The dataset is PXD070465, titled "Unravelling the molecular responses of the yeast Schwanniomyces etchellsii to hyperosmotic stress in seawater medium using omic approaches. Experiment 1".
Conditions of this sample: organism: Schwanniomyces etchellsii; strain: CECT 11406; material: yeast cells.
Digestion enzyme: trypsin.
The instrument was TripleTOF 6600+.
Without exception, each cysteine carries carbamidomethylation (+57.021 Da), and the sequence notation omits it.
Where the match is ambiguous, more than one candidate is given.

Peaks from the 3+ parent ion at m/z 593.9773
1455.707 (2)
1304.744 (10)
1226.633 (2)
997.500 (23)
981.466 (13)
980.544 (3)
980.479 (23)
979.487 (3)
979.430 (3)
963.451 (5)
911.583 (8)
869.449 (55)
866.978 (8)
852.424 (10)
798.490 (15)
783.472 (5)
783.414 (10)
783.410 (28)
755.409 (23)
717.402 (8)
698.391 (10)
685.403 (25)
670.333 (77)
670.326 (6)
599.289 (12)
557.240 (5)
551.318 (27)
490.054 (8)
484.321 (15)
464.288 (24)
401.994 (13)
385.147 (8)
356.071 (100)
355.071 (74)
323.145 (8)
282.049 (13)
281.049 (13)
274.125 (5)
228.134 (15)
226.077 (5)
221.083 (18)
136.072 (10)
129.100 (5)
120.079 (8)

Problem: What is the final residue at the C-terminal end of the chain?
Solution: Lysine, i.e. K.

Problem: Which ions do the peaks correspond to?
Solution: 120.079: immonium F | 323.145: b3 | 464.288: y4 | 551.318: y5 | 599.289: b5 | 670.333: b6 | 698.391: y6 | 755.409: y7 | 783.414: b7 | 852.424: y8-NH3 | 869.449: y8 | 979.487: y9-H2O | 980.479: y9-NH3 | 997.500: y9

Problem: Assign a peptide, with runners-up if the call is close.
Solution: GHQLYAIQNGFSGFIK
Reliability: 0.99

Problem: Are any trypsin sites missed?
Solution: The peptide contains none.